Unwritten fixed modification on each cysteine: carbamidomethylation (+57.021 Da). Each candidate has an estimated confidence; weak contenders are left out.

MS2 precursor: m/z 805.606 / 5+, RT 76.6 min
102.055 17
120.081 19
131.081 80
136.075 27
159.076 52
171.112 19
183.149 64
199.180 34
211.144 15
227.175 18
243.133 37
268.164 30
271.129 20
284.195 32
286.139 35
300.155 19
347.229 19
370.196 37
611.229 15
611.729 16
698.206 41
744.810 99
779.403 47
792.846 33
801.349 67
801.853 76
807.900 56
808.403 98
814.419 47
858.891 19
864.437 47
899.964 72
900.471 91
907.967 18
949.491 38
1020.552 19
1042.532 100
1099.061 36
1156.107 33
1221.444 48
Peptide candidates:
1. SANYCHTSQGDPIGLILLGEVALGNMYELKHASHISK	90%
Modified residues: only the fixed ones
Chemical formula: C176H279N49O55S2
Calculated mass: 4022.9983 Da
Order not fixed by the main ion series: S1-A2, N3-D11, P12-G14, G19-E20, G24-K30, H31-H34, I35-K37
Peaks accounted for:
102.06	imm E
131.08	a2+
136.08	imm Y
159.08	b2+
171.11	internal-IG
183.15	internal-PI-CO
199.18	internal-LI-CO
211.14	internal-PI
227.18	internal-LI
243.13	internal-EL
268.16	internal-PIG
284.20	internal-IGL
286.14	internal-GEV
300.16	internal-LGE
347.23	y3+
611.23	b11++
611.73	b11++ M+1
744.81	b14++
779.40	y7+
792.85	b15-NH3++
801.35	b15++
801.85	b15++ M+1
807.90	y14++
808.40	y14++ M+1
864.44	y15++
899.96	y16++
900.47	y16++ M+1
949.49	y17++
1042.53	y19++
1099.06	y20++
1221.44	b11+

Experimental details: The sample was taken from Homo sapiens. The study seeks nuclear proteins that bind specifically to nucleosomes carrying H2A lysine 119 monoubiquitination. Immobilised unmodified H2A or H2AK119ub1 mononucleosomes were incubated with SILAC light or heavy 293T nuclear extracts, and the pull-downs were combined and analysed in forward and label-swapped reverse experiments, each in duplicate. Sample conditions: strain: HEK293T; material: nuclear extract pull-down; extract: mononucleosome pull-down, in-gel digest; bait: H2AK119ub1 mononucleosome and unmodified H2A mononucleosome mixed. Digestion was done with trypsin. MS instrument: Q Exactive | fragmentation: HCD.